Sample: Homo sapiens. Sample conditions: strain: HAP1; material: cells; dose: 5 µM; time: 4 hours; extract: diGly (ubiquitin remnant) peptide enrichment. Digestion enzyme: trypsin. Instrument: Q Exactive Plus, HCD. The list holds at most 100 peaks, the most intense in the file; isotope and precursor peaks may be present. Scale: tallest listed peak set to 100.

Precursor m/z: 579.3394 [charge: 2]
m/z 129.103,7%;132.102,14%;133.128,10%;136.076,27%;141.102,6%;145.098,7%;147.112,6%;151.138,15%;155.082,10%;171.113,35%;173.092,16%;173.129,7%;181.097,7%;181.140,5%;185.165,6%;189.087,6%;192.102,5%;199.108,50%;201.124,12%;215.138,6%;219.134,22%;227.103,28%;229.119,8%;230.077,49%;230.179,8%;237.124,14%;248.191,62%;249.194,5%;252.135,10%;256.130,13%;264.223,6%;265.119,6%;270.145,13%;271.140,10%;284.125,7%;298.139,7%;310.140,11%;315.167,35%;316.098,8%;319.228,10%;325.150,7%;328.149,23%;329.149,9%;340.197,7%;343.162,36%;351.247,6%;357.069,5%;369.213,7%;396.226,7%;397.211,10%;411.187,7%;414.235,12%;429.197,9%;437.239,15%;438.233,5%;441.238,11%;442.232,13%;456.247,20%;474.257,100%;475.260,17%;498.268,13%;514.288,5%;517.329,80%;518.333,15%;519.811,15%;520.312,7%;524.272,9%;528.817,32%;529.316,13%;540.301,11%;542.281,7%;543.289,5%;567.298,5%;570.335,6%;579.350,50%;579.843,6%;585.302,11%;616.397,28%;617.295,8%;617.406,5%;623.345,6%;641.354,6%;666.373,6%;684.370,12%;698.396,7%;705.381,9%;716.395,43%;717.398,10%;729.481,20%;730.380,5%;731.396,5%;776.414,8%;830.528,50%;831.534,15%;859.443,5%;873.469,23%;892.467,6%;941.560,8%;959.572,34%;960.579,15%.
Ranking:
1. TPETLVPTAPK[+4.0251] | 99%
PTMs: a SILAC label on K11
Chemical formula: C52H84[2H]4N12O17
Monoisotopic mass: 1156.6641 Da
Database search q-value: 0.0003
Protein: Mediator of DNA damage checkpoint protein 1 (MDC1, Q14676)
Residues: 1403-1413
Species: Homo sapiens
Neutral mass: 1156.664 Da
Labelled peaks: 151.138 y1 | 248.191 y2 | 319.228 y3 | 517.329 y5 | 616.397 y6 | 729.481 y7 | 830.528 y8 | 959.572 y9 | 528.817 y10++ | 199.108 b2 | 328.149 b3 | 429.197 b4 | 542.281 b5 | 641.354 b6 | 133.128 y1-H2O | 230.179 y2-H2O | 941.560 y9-H2O | 519.811 y10-H2O++ | 181.097 b2-H2O | 310.140 b3-H2O | 411.187 b4-H2O | 524.272 b5-H2O | 623.345 b6-H2O | 171.113 a2 | 514.288 a5 | 570.335 prec-H2O++ | 252.135 int PTA-H2O | 270.145 int PTA | 369.213 int VPTA | 441.238 int PETL | 540.301 int PETLV | 249.194 y2 isotope | 329.149 b3 isotope | 518.333 y5 isotope | 520.312 y10-H2O++ isotope | 529.316 y10++ isotope | 543.289 b5 isotope | 617.406 y6 isotope | 831.534 y8 isotope | 960.579 y9 isotope